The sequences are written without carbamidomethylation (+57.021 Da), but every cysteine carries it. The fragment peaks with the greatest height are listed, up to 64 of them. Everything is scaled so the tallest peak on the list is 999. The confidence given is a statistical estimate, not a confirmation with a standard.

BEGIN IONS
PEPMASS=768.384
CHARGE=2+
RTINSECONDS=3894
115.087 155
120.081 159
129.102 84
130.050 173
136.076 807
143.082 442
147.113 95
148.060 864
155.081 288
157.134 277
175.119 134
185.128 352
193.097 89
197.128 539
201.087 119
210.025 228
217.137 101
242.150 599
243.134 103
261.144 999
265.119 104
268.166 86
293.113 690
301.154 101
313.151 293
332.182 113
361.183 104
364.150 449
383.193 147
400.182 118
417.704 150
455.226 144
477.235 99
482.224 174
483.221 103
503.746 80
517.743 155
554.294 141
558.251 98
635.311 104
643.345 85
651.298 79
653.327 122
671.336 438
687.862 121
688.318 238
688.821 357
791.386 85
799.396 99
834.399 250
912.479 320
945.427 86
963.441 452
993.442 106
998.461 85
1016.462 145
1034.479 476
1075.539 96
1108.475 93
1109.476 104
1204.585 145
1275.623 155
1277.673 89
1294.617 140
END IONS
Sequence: AAVPSGASTGIYEALE (confidence 99%)
Modifications: none
Molecular formula: C67H106N16O25
Calculated mass: 1534.7515 Da
From protein: Enolase (PLOB_00039434, A0ABN8N190)
Residues: 69-84
Taxon: Porites lobata
Precursor neutral mass: 1534.753 Da
Specificity: one end was not made by the enzyme
Order taken from the database: P4-A7, S8-G10
Interpreted peaks:
a2	115.087
y1-H2O	130.050
immonium Y	136.076
b2	143.082
y1	148.060
b3	242.150
y2-H2O	243.134
y2	261.144
AVP internal	268.166
PSGA internal	313.151
y3	332.182
YEA internal	364.150
PSGAS internal	400.182
IYEA internal	477.235
b7	554.294
b10	799.396
b11	912.479
b12	1075.539
b13	1204.585
b14	1275.623
y13	1294.617

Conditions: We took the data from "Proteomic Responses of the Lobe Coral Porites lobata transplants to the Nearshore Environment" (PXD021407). The sample originates from Porites lobata. Sample conditions: material: coral fragment; extract: host S9 post-mitochondrial protein fraction, tryptic digest. Proteins were proteolysed with trypsin. The mass spectrometer used was Q Exactive, with HCD as the fragmentation method.